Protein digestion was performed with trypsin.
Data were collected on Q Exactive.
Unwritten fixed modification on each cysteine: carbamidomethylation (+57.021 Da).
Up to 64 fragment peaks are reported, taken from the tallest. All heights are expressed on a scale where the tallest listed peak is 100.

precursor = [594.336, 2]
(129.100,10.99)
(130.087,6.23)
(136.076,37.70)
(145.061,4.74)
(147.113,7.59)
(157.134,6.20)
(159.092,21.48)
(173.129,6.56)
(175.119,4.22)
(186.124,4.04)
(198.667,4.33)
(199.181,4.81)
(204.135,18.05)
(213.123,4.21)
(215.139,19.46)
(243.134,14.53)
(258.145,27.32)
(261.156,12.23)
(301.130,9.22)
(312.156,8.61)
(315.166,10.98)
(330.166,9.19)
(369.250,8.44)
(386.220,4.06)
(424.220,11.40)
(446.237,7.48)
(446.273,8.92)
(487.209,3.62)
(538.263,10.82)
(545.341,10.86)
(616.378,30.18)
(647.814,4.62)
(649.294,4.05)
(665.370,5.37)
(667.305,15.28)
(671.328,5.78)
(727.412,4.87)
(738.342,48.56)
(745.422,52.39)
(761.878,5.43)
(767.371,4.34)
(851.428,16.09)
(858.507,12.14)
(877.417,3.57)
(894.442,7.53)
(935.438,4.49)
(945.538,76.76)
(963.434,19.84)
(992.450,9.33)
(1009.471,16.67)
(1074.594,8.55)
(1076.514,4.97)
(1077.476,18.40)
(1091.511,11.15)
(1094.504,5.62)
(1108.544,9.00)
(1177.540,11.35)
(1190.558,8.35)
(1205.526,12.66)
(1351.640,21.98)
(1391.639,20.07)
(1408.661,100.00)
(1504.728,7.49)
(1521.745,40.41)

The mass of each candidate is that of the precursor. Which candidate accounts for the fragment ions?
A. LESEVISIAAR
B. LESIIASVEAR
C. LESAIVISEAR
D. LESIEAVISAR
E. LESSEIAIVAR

Answer: D
Matched b and y ion counts: 6 for A, 7 for B, 6 for C, 9 for D and 6 for E.

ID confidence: near certain, 99%
Peak annotations:
ion	m/z
y1	175.119
y4	446.273
y5	545.341
y6	616.378
y7	745.422
y8	858.507
y9	945.538
b2	243.134
b3	330.166
y7-H2O	727.412
b3-H2O	312.156
a2	215.139
Likely co-fragmented peptide: SGLLGGWVDRYENQGK, charge 3, m/z 593.63; its peaks: b2 145.061, y1 147.113, y2 204.135, b3 258.145, y4 446.237, y6 738.342, y7 894.442, y8 1009.471, y9 1108.544, y11 1351.640, y12 1408.661, y13 1521.745